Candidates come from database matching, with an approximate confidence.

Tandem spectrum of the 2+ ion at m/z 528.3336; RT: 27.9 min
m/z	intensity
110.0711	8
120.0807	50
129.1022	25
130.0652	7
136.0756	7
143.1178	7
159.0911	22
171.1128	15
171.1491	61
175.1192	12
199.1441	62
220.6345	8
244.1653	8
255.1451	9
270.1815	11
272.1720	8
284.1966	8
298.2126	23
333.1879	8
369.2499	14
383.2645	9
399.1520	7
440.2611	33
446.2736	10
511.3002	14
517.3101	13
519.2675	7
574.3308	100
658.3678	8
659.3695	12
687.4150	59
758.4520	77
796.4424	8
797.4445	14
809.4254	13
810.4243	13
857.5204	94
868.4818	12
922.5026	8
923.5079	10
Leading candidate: VVVALGAISAR (secure)
Modified residues: none; Calculated monoisotopic mass: 1054.6499 Da; Explained intensity: 65%; Backbone bonds with an ion: 8 of 10; Source protein: Type-4 uracil-DNA glycosylase (Amuc_0551, B2UP19); Residues: 241-251; Taxon: Akkermansia muciniphila; Neutral mass: 1054.653 Da
Peak labels:
  143.1178 int VA-CO
  171.1128 int VA
  171.1491 a2
  175.1192 y1
  199.1441 b2
  270.1815 int VVA
  284.1966 int VAL
  298.2126 b3
  333.1879 y3
  369.2499 b4
  383.2645 int VVAL
  446.2736 y4
  517.3101 y5
  574.3308 y6
  687.4150 y7
  758.4520 y8
  857.5204 y9

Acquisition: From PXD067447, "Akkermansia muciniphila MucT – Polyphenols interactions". The sample material stems from Akkermansia muciniphila ATCC BAA-835. Sample details: strain: MucT (ATCC BAA-835); material: cells; medium: basal medium; treatment: vehicle control; time: 12 h. Digestion protease: trypsin. Instrument: Orbitrap Exploris 480; fragmentation: HCD.